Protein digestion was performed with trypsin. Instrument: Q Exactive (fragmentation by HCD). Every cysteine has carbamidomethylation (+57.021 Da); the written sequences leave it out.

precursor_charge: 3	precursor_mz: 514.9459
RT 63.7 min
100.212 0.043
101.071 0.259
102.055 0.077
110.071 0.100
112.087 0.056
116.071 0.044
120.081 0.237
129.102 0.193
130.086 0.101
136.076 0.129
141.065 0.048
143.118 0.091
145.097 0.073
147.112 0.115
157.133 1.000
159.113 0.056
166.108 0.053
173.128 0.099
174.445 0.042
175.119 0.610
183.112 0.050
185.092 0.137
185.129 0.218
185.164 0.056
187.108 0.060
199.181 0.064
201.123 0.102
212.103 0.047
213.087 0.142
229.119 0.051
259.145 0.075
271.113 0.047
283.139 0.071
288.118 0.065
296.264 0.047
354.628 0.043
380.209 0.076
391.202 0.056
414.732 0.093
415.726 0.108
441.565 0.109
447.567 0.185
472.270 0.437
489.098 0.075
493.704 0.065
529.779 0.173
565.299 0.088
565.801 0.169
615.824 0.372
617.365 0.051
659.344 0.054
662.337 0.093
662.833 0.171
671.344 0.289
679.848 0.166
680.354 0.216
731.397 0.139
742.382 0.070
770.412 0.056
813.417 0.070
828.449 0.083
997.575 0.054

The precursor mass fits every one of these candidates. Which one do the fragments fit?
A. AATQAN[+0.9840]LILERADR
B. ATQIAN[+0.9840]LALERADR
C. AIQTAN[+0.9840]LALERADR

Option C, AIQTAN[+0.9840]LALERADR. Tally of matched b and y ions: 4 for A, 7 for B and 10 for C.

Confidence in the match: 99%
Fragment annotation: imm Q (101.071) | imm E (102.055) | imm R-NH3 (112.087) | a2 (157.133) | y1 (175.119) | b2 (185.129) | internal-N[+0.9840]L-CO (201.123) | internal-N[+0.9840]L (229.119) | y4++ (259.145) | internal-TAN[+0.9840] (288.118) | y6++ (380.209) | y7++ (415.726) | y8++ (472.270) | y9++ (529.779) | y10++ (565.299) | y11++ (615.824) | y12-NH3++ (671.344) | y12++ (679.848) | y12++ isotope (680.354) | y6-NH3 (742.382) | y7-NH3 (813.417)